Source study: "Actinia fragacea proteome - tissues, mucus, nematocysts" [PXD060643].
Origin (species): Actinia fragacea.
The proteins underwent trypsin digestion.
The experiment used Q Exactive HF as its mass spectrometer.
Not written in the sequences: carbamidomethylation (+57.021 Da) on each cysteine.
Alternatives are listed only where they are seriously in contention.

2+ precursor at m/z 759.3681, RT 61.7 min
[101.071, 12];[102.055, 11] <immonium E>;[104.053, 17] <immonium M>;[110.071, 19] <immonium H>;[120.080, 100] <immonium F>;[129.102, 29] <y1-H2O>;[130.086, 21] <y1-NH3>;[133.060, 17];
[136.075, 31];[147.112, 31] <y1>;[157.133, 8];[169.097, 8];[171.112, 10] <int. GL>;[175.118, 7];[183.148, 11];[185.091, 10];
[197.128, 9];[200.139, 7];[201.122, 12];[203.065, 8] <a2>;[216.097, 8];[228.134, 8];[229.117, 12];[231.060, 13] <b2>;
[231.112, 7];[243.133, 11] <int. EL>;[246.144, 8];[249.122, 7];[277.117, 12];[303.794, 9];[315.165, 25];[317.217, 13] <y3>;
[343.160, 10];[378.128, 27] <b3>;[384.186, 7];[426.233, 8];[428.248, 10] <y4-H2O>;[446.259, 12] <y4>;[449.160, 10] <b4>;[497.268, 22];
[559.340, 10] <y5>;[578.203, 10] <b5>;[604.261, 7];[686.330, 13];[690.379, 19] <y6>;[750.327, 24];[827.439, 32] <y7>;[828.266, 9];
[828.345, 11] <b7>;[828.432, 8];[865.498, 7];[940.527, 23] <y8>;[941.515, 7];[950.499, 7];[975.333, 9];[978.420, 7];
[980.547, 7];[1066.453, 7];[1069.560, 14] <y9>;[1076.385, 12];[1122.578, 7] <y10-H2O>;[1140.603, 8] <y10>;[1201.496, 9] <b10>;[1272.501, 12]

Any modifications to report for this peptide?
Modifications to report: none.

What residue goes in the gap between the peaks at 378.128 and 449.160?
A gap of 71.032 fits alanine (A), residue mass 71.037.

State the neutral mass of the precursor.
Neutral mass: 1516.722 Da; formula: (m/z − 1.00728) × 2.

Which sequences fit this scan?
1. DDFAELHMIEGLK	secure, 99%

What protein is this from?
Clustered mitochondria protein homolog (LOC116288106, A0A6P8HDI2, Actinia tenebrosa), residues 126 to 138.

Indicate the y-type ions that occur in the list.
y1, y3, y4, y5, y6, y7, y8, y9 and y10.

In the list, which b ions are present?
b2, b3, b4, b5, b7 and b10.

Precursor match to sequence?
Using the theoretical m/z of 759.3689, one obtains an error of -1.0 ppm.